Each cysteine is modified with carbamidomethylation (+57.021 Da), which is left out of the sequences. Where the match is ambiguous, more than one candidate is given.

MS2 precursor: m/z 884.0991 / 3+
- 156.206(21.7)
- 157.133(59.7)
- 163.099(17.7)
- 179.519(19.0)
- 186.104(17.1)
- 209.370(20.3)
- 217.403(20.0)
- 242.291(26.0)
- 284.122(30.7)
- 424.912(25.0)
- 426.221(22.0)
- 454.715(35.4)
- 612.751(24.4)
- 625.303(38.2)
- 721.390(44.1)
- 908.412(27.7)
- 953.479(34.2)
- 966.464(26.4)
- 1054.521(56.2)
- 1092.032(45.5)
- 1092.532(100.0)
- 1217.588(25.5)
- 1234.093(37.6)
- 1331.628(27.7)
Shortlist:
1. ALPADPRNDAAINNYTTMESMVKK (probable, 90%)
Elemental formula: C112H184N32O38S2; Calculated monoisotopic mass: 2649.2891 Da; Mass error: -5.1 ppm; Bonds covered: 7 of 23; From protein: Dipeptidyl-peptidase (Fjoh_0416, A5FMW8); Taxon: Flavobacterium johnsoniae
Explained peaks: a2 = 157.133; internal-PAD = 284.122; internal-PRNDAA = 625.303; b7 = 721.390; y8 = 953.479; y9 = 1054.521; y19²⁺ = 1092.032; b11 = 1092.532; y10 = 1217.588; y11 = 1331.628

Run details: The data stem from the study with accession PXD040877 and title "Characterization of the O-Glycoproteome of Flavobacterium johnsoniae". Biological source: Flavobacterium johnsoniae UW101. Recorded for this sample: strain: UW101; extract: SDS-PAGE gel bands, trypsin digest. Digestion protease: trypsin. Instrument = Orbitrap Fusion Lumos.